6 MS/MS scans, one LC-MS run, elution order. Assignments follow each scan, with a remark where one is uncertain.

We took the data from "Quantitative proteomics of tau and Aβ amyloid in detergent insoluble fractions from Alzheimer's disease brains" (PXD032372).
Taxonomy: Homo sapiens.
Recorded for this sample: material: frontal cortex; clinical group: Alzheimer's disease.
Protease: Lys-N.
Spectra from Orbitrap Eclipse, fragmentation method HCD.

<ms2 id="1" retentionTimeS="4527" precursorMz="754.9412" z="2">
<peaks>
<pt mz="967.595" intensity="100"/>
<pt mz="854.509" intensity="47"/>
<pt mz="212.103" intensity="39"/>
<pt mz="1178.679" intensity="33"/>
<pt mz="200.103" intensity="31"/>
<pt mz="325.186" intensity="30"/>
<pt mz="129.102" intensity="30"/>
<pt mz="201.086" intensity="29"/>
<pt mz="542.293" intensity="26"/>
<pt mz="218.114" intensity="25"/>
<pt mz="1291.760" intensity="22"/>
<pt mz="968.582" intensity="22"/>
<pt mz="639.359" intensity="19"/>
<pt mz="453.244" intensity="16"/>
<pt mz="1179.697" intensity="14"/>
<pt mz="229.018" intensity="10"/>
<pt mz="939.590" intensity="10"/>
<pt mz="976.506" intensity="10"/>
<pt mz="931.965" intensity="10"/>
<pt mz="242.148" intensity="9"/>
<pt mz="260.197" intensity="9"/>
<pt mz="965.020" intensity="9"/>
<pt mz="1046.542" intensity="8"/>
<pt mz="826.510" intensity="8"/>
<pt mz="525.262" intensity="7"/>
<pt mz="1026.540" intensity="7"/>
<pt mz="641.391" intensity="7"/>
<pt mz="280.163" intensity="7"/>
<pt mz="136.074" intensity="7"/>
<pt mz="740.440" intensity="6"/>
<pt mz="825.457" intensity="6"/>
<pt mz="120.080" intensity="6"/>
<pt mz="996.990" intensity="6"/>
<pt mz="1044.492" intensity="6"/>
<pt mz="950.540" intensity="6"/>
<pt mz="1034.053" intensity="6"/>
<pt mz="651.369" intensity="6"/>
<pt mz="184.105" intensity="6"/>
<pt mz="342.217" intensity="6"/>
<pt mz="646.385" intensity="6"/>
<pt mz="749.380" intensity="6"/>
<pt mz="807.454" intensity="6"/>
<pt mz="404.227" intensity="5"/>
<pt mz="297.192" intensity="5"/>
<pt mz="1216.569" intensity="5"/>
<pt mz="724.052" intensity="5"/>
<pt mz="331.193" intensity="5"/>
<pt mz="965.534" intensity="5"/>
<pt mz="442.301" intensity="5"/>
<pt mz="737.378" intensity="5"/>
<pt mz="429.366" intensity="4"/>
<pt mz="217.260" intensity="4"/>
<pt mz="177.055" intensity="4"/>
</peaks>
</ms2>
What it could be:
#1 KVTIAQGGVLPNIQA - 90%
Modified residues: none | Calculated monoisotopic mass: 1507.8722 Da | Stretches of unproven order: K1-I4, A5-Q6, G7-V9, P11-N12, Q14-A15
Ion assignments: 967.60 is b10 | 854.51 is b9 | 212.10 is int(PN) | 1178.68 is b12 | 200.10 is y2-H2O | 325.19 is int(LPN) | 201.09 is y2-NH3 | 542.29 is y5 | 218.11 is y2 | 1291.76 is b13 | 453.24 is int(PNIQ) | 939.59 is a10 | 242.15 is int(IQ) | 826.51 is a9 | 525.26 is y5-NH3 | 641.39 is b6 | 184.11 is int(PN-CO) | 646.39 is b13^2 | 331.19 is y3 | 442.30 is b4

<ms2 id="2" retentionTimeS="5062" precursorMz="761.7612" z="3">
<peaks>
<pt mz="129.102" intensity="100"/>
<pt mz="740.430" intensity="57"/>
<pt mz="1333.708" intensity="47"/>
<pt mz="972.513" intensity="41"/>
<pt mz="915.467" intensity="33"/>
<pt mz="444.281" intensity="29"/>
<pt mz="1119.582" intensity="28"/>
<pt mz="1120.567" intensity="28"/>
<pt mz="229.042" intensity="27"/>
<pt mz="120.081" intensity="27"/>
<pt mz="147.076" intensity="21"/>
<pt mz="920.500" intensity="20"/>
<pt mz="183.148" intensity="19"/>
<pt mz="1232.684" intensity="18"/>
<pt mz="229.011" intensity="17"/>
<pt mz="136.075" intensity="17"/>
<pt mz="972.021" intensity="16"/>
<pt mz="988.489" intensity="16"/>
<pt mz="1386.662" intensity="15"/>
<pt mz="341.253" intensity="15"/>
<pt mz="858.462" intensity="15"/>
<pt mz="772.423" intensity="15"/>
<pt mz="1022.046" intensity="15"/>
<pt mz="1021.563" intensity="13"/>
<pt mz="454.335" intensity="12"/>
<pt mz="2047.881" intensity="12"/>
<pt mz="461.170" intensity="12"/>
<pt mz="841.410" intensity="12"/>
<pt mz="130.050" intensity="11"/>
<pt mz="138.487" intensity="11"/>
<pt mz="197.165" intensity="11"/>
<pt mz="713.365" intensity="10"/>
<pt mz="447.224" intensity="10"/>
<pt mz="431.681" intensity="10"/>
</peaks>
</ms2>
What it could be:
#1 KLVINGN(+0.98)PITIFQERDPSKI - 75%
#2 KLVIN(+0.98)GNPITIFQERDPSKI - 20%
Ion assignments (best match): 740.43 is b7 | 1333.71 is y11 | 972.51 is y8 | 915.47 is y16^2 | 444.28 is y4 | 1119.58 is y9 | 120.08 is imm. F | 920.50 is b16^2 | 1232.68 is y10 | 972.02 is y17^2 | 341.25 is b3 | 858.46 is y15^2 | 772.42 is y13^2 | 1021.56 is y18^2 | 454.34 is b4

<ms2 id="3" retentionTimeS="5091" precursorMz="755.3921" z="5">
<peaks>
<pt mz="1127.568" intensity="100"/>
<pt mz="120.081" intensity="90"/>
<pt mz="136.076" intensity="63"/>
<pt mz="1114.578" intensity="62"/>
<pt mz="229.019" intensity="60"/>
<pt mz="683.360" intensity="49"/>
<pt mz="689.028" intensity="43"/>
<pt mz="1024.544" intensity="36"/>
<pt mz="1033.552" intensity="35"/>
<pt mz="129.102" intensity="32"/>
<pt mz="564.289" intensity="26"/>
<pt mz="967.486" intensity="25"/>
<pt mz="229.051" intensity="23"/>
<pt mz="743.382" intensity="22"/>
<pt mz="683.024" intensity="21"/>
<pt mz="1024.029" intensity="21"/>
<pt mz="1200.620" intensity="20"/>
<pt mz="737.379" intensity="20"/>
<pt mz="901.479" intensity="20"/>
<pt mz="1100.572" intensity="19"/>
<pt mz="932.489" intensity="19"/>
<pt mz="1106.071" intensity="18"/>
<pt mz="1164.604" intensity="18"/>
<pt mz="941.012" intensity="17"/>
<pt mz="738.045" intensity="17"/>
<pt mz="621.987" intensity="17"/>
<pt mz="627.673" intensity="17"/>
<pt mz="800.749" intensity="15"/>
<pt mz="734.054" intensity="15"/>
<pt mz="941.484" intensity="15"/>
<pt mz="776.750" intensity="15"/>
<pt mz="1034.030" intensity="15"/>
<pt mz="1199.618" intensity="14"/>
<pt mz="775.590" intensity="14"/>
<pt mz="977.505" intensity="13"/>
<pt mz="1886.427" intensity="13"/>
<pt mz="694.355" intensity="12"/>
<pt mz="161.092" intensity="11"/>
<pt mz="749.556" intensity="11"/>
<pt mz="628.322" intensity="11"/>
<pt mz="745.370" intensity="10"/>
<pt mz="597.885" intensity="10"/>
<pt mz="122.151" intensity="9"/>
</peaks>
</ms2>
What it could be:
#1 KN(+0.98)GRVEIIANDQGNRITPSYVAFTPEGERLIGDAA - 35%
#2 KNGRVEIIAN(+0.98)DQGNRITPSYVAFTPEGERLIGDAA - 5%
#3 KNGRVEIIANDQGN(+0.98)RITPSYVAFTPEGERLIGDAA - 5%
Ion assignments (best match): 1127.57 is y11 | 120.08 is imm. F | 136.08 is imm. Y | 1114.58 is b20^2 | 689.03 is b19^3 | 1024.54 is b19-NH3^2 | 564.29 is y11^2 | 743.38 is b20^3 | 1024.03 is b19-H2O^2 | 901.48 is y9 | 932.49 is b17-NH3^2 | 1106.07 is b20-NH3^2 | 941.01 is b17^2 | 627.67 is b17^3 | 1199.62 is b22^2 | 161.09 is y2

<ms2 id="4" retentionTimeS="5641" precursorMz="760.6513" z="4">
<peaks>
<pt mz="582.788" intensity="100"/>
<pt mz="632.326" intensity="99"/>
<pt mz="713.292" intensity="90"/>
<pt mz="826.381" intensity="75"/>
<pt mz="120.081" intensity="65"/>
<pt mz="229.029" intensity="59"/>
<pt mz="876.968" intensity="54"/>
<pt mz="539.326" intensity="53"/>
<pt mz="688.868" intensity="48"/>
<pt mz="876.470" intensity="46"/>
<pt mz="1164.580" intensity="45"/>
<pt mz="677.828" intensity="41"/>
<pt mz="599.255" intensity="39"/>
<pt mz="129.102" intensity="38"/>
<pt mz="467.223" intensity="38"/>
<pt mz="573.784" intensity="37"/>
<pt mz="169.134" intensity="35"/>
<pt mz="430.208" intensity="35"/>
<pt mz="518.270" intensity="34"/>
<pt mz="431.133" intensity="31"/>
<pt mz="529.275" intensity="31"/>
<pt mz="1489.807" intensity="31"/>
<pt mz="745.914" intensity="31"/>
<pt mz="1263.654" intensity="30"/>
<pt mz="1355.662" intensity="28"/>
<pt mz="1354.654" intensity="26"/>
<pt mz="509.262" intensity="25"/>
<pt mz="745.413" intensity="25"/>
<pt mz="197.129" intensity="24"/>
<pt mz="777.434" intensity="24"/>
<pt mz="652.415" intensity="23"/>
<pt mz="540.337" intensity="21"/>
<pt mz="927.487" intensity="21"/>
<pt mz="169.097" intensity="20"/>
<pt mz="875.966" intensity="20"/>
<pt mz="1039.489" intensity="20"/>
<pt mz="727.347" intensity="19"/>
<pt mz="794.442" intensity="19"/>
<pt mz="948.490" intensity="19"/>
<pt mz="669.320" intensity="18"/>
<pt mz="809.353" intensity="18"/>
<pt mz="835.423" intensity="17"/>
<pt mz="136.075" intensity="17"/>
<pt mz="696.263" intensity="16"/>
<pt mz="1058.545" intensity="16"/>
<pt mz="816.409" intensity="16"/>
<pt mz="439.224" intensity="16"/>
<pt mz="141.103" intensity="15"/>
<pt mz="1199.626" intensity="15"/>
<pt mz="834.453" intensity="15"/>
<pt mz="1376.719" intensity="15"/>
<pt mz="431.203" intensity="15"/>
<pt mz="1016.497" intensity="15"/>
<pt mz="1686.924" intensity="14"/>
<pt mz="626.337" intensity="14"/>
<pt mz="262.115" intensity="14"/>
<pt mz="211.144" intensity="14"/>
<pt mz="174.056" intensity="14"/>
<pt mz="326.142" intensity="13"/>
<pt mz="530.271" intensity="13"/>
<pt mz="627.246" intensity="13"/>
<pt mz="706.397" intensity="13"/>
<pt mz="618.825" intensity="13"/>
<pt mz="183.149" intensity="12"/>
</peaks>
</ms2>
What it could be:
#1 RHIADLAGNSEVILPVPAFNVINGGSHAGN - 90%
Modified residues: none | Calculated monoisotopic mass: 3038.5686 Da | Stretches of unproven order: R1-L6, P15-V16, P17-F19, N20-V21, G24-N30
Ion assignments: 582.79 is b11^2 | 632.33 is b12^2 | 713.29 is y8 | 826.38 is y9 | 120.08 is imm. F | 688.87 is b13^2 | 1164.58 is b11 | 677.83 is y14^2 | 599.26 is y7 | 573.78 is b11-H2O^2 | 169.13 is int(PV-CO) | 430.21 is int(PAFN) | 518.27 is b10^2 | 529.28 is int(PAFNV) | 1489.81 is b14 | 745.91 is b14^2 iso1 | 1263.65 is b12 | 1355.66 is y14 iso1 | 1354.65 is y14 | 509.26 is b10-H2O^2 | 745.41 is b14^2 | 197.13 is int(PV) | 777.43 is b7 | 169.10 is int(PA) | 1039.49 is y11 | 948.49 is b9 | 669.32 is y14-NH3^2 | 809.35 is y9-NH3 | 696.26 is y8-NH3 | 141.10 is int(PA-CO) | 834.45 is b8 | 1376.72 is b13 | 211.14 is int(LP) | 706.40 is b6 | 183.15 is int(LP-CO)

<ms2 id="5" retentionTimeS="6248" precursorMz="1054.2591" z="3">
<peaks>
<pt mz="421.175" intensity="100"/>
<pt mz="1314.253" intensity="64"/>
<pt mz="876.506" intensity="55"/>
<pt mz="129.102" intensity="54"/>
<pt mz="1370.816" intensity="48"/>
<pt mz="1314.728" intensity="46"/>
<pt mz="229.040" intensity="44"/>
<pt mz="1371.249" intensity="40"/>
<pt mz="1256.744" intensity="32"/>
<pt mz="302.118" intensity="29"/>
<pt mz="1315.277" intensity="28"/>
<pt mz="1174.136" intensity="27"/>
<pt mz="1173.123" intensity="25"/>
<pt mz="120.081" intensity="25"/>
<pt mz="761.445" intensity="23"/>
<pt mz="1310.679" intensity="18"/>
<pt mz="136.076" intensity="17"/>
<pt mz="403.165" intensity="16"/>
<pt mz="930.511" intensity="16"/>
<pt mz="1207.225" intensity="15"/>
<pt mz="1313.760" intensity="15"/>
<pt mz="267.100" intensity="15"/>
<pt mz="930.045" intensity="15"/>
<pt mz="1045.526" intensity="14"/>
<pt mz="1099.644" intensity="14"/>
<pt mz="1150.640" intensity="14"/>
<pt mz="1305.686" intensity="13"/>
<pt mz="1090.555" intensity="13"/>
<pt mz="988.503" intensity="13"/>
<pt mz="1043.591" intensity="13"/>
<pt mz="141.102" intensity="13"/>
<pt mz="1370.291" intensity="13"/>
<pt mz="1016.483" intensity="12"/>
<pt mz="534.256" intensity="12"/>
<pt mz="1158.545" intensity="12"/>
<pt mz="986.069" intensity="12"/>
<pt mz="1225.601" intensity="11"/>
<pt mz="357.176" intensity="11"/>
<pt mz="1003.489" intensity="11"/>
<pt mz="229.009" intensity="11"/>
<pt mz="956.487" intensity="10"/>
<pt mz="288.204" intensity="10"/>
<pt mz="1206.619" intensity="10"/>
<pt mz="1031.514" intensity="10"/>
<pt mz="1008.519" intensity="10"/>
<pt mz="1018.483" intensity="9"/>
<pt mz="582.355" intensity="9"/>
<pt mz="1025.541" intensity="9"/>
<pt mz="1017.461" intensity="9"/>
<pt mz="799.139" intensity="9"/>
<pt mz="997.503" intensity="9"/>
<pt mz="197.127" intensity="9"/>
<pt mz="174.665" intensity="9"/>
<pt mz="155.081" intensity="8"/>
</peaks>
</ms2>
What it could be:
#1 KGISPVPINLRVYSPHVLNLTLVDLPGM(+15.99)T isolated at M+1 - 55%
Ion assignments: 421.18 is y4 | 1314.25 is b24^2 iso1 | 302.12 is int(PGM(+15.99)) | 136.08 is imm. Y | 403.17 is y4-H2O | 1313.76 is b24^2 | 267.10 is y2 | 1099.64 is b20^2 | 141.10 is b3-H2O^2 | 1370.29 is b25^2 | 534.26 is y5 | 986.07 is b18^2 | 357.18 is y4-CH4SO | 582.36 is b6

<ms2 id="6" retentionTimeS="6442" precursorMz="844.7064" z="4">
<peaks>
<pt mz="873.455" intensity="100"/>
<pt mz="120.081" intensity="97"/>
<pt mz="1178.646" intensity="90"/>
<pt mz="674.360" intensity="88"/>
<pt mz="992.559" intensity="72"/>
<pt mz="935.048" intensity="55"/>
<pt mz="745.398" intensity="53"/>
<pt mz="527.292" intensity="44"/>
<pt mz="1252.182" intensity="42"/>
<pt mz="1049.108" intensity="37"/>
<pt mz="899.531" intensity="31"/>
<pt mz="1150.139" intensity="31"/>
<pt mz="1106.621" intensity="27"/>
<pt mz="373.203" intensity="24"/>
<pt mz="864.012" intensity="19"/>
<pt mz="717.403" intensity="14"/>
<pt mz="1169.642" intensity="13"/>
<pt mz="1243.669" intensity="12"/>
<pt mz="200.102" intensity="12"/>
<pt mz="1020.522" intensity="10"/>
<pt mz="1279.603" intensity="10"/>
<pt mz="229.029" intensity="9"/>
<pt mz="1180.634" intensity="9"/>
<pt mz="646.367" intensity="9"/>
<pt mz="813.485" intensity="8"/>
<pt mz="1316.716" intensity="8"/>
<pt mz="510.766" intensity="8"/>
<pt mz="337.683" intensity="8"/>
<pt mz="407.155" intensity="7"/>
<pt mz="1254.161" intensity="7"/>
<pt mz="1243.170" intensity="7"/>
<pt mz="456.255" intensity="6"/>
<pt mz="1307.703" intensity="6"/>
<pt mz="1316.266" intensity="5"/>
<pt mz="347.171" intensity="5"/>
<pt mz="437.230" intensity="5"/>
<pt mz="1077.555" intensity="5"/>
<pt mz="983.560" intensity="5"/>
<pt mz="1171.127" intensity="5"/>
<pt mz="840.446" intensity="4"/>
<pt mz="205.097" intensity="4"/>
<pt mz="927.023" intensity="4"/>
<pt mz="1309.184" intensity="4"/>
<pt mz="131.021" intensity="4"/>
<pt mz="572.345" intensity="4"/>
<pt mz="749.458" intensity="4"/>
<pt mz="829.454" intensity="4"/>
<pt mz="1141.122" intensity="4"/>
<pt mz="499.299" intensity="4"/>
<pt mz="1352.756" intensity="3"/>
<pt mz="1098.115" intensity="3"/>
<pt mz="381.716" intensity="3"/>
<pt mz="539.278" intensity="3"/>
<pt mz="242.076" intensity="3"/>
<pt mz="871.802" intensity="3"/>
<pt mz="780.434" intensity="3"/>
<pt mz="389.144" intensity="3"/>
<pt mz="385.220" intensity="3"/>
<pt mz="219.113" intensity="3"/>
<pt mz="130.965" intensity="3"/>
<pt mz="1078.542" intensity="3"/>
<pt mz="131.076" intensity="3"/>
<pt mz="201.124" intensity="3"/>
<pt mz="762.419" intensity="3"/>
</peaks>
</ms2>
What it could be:
#1 REVAAFAQFGSDLDAATQQLLSRGVRLTELL - 99%
Modified residues: none | Calculated monoisotopic mass: 3374.7947 Da | Stretches of unproven order: R1-V3, Q19-L21, S22-L31
Ion assignments: 873.46 is b8 | 120.08 is imm. F | 1178.65 is y22^2 | 674.36 is b6 | 992.56 is y18^2 | 935.05 is y17^2 | 745.40 is b7 | 527.29 is b5 | 1252.18 is y23^2 | 1049.11 is y19^2 | 899.53 is y16^2 | 1150.14 is y21^2 | 1106.62 is y20^2 | 373.20 is b7^2 | 864.01 is y15^2 | 717.40 is a7 | 1169.64 is y22-H2O^2 | 1243.67 is y23-NH3^2 | 200.10 is int(AQ) | 1020.52 is b9 | 1279.60 is b12 | 646.37 is a6 | 813.49 is y14^2 | 510.77 is b9^2 | 337.68 is b6^2 | 407.16 is int(FGSD) | 1243.17 is y23-H2O^2 | 456.26 is b4 | 1307.70 is y24-NH3^2 | 347.17 is int(FAQ) | 437.23 is b8^2 | 1077.56 is b10 | 983.56 is y18-H2O^2 | 840.45 is p-NH3^4 | 205.10 is int(FG) | 572.35 is y10^2 | 749.46 is y13^2 | 1141.12 is y21-H2O^2 | 499.30 is a5 | 1098.12 is y20-NH3^2 | 539.28 is b10^2 | 385.22 is b3 | 219.11 is int(AF) | 201.12 is int(LS)